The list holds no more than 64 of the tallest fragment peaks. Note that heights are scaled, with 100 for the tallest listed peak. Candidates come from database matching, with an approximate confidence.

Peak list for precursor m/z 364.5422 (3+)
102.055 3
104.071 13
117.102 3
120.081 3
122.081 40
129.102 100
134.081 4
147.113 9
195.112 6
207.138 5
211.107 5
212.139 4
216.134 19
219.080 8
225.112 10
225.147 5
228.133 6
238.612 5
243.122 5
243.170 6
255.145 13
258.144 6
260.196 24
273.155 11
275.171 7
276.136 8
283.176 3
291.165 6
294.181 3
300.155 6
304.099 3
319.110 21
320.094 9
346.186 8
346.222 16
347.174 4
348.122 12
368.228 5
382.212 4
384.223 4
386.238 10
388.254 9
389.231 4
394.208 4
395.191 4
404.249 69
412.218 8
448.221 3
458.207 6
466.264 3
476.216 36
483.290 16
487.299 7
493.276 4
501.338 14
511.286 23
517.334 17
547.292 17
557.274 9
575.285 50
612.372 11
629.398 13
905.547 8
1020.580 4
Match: KM(ox)AEVIGSKL
P(correct): 99%
Runners-up: none close
Modified residues: oxidation on M2
Formula: C47H86N12O15S
Share of listed intensity explained: 45%
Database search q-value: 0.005
Species: Homo sapiens
Order not shown by the fragments: K1-M2, G7-S8, K9-L10
What each peak is: 260.20 -> y2 +KL, 404.25 -> y4 +GS, 517.33 -> y5 +I, 276.14 -> b2 +KM(ox), 347.17 -> b3 +A, 476.22 -> b4 +E, 238.61 -> b4++, 575.29 -> b5 +V, 243.17 -> y2-NH3, 386.24 -> y4-H2O, 212.14 -> b2-CH4SO, 283.18 -> b3-CH4SO, 412.22 -> b4-CH4SO, 458.21 -> b4-H2O, 511.29 -> b5-CH4SO, 557.27 -> b5-H2O, 448.22 -> a4, 547.29 -> a5, 255.15 -> int. GSK-H2O, 258.14 -> int. IGS, 273.16 -> int. GSK, 300.16 -> int. AEV, 348.12 -> int. M(ox)AE, 102.06 -> imm(E)

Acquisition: Source organism: Homo sapiens. Which protease was used? None; the peptides were measured undigested. What were the spectra measured on? Orbitrap Fusion Lumos.